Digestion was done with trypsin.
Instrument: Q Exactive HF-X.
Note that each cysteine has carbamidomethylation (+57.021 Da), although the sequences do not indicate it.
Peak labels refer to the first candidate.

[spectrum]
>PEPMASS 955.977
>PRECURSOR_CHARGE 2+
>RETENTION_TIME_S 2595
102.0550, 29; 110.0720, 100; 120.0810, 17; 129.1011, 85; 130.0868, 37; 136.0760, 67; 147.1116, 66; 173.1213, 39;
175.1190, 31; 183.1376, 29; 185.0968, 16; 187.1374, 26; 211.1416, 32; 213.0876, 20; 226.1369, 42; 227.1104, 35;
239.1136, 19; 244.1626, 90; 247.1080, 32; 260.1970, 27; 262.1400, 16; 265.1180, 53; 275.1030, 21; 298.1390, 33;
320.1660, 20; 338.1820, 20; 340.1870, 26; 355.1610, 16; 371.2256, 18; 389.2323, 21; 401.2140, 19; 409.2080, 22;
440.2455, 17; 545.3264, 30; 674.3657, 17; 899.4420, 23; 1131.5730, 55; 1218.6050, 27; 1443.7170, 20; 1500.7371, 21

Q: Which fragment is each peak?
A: 147.1116 -> y1 +K | 260.1970 -> y2 +I | 545.3264 -> y5 +GVE | 674.3657 -> y6 +E | 1131.5730 -> y10 | 1218.6050 -> y11 +S | 1443.7170 -> y13 +PQ | 1500.7371 -> y14 +G | 899.4420 -> y17(2+) +PEA | 211.1416 -> b2 +LP | 340.1870 -> b3 +E | 129.1011 -> y1-H2O | 130.0868 -> y1-NH3 | 371.2256 -> y3-H2O | 298.1390 -> internal PEA | 355.1610 -> internal PEAG | 102.0550 -> imm. E

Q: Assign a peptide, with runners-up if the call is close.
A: LPEAGPQSPCSLEGVEIK
Match probability: 99%

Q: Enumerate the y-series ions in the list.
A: y1, y2, y5, y6, y10, y11, y13, y14 and y17.

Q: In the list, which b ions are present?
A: b2 and b3.

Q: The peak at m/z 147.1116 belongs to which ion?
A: At m/z 147.1116: y1, corresponding to the last residue (K), charge 1+.

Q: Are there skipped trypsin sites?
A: No missed sites.